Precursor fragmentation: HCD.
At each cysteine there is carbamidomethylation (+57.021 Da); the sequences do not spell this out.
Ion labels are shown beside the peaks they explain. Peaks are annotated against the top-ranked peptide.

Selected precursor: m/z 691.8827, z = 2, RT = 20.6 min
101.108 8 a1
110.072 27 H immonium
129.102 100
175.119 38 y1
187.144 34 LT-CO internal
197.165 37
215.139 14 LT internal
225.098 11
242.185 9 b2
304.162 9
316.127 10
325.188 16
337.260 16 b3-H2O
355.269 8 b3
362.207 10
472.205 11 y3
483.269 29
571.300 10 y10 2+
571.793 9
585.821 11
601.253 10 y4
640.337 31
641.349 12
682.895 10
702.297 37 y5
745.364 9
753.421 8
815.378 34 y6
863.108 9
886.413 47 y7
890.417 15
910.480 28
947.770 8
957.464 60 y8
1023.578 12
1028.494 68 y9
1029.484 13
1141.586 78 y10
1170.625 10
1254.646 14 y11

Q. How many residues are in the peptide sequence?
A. 12 amino acid residues.

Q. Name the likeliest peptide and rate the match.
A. KILAAALTECHR (secure, 99%)

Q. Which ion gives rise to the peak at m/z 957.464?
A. At m/z 957.464 the ion is y8, which denotes the last 8 residues (AALTECHR), charge 1+.

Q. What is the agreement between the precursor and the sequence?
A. With a calculated m/z of 691.8823, the error comes to +0.6 ppm.

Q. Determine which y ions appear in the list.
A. y1, y3, y4, y5, y6, y7, y8, y9, y10 and y11.